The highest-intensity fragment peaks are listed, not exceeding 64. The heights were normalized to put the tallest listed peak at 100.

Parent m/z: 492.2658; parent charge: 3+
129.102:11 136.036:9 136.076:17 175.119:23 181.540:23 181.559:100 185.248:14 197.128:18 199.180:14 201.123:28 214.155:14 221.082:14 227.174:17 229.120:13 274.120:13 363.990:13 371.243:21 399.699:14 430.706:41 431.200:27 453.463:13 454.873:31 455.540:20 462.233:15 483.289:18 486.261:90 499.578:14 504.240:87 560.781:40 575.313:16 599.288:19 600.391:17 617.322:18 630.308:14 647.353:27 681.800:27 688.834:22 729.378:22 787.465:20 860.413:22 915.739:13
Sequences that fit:
1. QLILFGGFHESAR (confidence 0.99)
Modifications: none; Mass error: +1.8 ppm; Matched intensity: 37%; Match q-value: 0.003; Protein: Kelch domain-containing protein 4 (Klhdc4, Q921I2); Protein's organism: Mus musculus
Matched peaks: y1 (175.119), a2 (214.155), y8++ (430.706), y4 (462.233), parent-H2O+++ (486.261), y9++ (504.240), y10++ (560.781), y5 (599.288), y11++ (617.322), y8 (860.413)

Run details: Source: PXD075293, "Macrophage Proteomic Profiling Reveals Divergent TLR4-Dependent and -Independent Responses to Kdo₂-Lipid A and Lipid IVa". The biological material was derived from Mus musculus. Experimental condition: strain: immortalized bone-marrow-derived macrophages (iBMDM); material: cells; genotype: wild type; treatment: Pam3CSK4 priming then transfected Kdo2-lipid A (double stimulation); time: 6 h priming then 24 h transfection. Protease used: trypsin. Tandem mass spectra were obtained on LTQ Orbitrap Elite by means of HCD fragmentation.